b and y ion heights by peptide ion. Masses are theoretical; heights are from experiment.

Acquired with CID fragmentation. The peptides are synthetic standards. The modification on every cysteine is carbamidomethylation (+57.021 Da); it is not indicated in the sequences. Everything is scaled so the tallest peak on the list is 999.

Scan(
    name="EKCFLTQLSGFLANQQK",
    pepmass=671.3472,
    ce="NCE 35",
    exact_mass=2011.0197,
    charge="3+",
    x=[202.119, 258.145, 259.140, 275.171, 339.668, 351.201, 403.230, 418.175, 424.735, 453.246, 454.221, 496.762, 510.763, 517.273, 553.304, 554.279, 565.244, 582.790, 588.310, 617.333, 656.324, 678.328, 701.394, 712.866, 724.399, 748.384, 779.376, 805.406, 848.462, 869.435, 877.948, 905.484, 907.434, 933.464, 992.516, 1020.518, 1105.600, 1107.550, 1164.572, 1233.659, 1311.640],
    relInt=[2, 60, 8, 49, 14, 85, 83, 26, 96, 68, 52, 199, 125, 681, 364, 359, 157, 161, 999, 268, 590, 62, 433, 682, 64, 494, 109, 191, 256, 241, 135, 364, 138, 345, 209, 87, 36, 63, 34, 4, 27],
    ion=["y(3)²⁺", "b(2)", "y(4)²⁺", "y(2)", "b(5)²⁺", "y(6)²⁺", "y(3)", "b(3)", "y(7)²⁺", "y(8)²⁺", "b(7)²⁺", "y(9)²⁺", "b(8)²⁺", "y(4)", "y(10)²⁺", "b(9)²⁺", "b(4)", "b(10)²⁺", "y(5)", "y(11)²⁺", "b(11)²⁺", "b(5)", "y(6)", "b(12)²⁺", "y(13)²⁺", "b(13)²⁺", "b(6)", "b(14)²⁺", "y(7)", "b(15)²⁺", "y(15)²⁺", "y(8)", "b(7)", "b(16)²⁺", "y(9)", "b(8)", "y(10)", "b(9)", "b(10)", "y(11)", "b(11)"]
)

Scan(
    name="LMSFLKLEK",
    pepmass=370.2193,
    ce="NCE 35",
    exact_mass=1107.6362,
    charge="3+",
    x=[147.113, 195.123, 245.132, 259.171, 276.155, 315.713, 332.164, 389.239, 389.247, 417.251, 432.763, 479.232, 481.773, 498.283, 517.334, 592.316, 630.419, 720.411, 777.487, 833.495, 864.519],
    relInt=[17, 2, 101, 5, 3, 5, 6, 46, 46, 1, 999, 5, 11, 634, 14, 3, 35, 4, 8, 1, 6],
    ion=["y(1)", "y(3)²⁺", "b(2)", "y(4)²⁺", "y(2)", "y(5)²⁺", "b(3)", "y(3)", "y(6)²⁺", "b(7)²⁺", "y(7)²⁺", "b(4)", "b(8)²⁺", "y(8)²⁺", "y(4)", "b(5)", "y(5)", "b(6)", "y(6)", "b(7)", "y(7)"]
)

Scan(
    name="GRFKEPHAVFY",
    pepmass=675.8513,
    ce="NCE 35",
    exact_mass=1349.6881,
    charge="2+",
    x=[214.130, 309.672, 329.150, 358.198, 361.198, 367.187, 426.727, 428.218, 431.708, 462.246, 489.293, 499.255, 511.780, 569.290, 585.314, 618.336, 636.314, 647.341, 715.389, 733.367, 852.448, 862.409, 923.485, 990.504, 1022.553, 1137.573, 1169.621],
    relInt=[9, 2, 57, 4, 7, 3, 37, 10, 14, 135, 104, 22, 957, 12, 999, 216, 30, 33, 26, 151, 92, 14, 84, 5, 62, 16, 13],
    ion=["b(2)", "b(5)²⁺", "y(2)", "b(6)²⁺", "b(3)", "y(6)²⁺", "b(7)²⁺", "y(3)", "y(7)²⁺", "b(8)²⁺", "b(4)", "y(4)", "b(9)²⁺", "y(9)²⁺", "b(10)²⁺", "b(5)", "y(5)", "y(10)²⁺", "b(6)", "y(6)", "b(7)", "y(7)", "b(8)", "y(8)", "b(9)", "y(9)", "b(10)"]
)